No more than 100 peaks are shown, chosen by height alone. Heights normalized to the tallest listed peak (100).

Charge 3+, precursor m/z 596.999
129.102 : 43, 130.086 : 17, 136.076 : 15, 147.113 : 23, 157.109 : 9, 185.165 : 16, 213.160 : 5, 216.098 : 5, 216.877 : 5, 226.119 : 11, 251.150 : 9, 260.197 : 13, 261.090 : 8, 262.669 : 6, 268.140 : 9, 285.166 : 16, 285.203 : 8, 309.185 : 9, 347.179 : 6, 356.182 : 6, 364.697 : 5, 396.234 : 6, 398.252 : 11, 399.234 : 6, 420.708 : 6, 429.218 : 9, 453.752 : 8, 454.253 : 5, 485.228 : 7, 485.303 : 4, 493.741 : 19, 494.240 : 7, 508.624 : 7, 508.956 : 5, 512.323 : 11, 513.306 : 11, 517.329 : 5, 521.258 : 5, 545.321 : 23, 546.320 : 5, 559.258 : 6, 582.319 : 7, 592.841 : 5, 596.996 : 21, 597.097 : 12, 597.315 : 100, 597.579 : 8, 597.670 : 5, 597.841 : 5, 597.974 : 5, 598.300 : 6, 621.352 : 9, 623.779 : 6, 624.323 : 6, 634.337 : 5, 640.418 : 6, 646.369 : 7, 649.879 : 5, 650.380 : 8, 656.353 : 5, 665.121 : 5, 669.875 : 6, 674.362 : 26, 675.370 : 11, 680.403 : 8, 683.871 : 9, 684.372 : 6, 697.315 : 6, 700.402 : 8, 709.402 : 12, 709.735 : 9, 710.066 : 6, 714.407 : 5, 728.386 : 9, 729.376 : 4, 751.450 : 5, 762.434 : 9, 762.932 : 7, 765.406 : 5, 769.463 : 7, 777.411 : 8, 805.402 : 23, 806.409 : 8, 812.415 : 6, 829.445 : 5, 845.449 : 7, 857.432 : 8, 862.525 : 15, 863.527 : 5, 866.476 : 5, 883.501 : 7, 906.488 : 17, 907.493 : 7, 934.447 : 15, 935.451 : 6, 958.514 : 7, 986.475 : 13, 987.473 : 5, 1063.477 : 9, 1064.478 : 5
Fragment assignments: y1-18 at 129.102; y1-17 at 130.086; imm(Y) at 136.076; y1 at 147.113; y2 at 260.197; b3 at 399.234; y8^2 at 453.752; y8^2 13C at 454.253; b4 at 512.323; b11^2 at 634.337; b5 at 640.418; y6 at 680.403; b12^2 at 683.871; b12^2 13C at 684.372; b6-18 at 751.450; b13^2 at 765.406; b6 at 769.463; b7-17 at 866.476; b7 at 883.501; y8 at 906.488; y8 13C at 907.493
Candidates:
1. RLELKENPETGVYIK, 99%
Mods: none; Molecular formula: C80H133N21O25; Calculated mass: 1787.9781 Da; Species: Mus musculus; Precursor neutral mass: 1787.975 Da; Order not fixed by the main ion series: R1-E3, P8-E9, T10-G11

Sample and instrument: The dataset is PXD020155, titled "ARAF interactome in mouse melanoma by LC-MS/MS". The sample originates from Mus musculus. Conditions of this sample: strain: NRAS-mutated mouse melanoma cells; material: cultured melanoma cells; medium: HAM F-12 with 10% fetal bovine serum; extract: anti-ARAF immunoprecipitation, on-bead tryptic digest. Protease for the digest: trypsin. Setup: Q Exactive HF-X, HCD.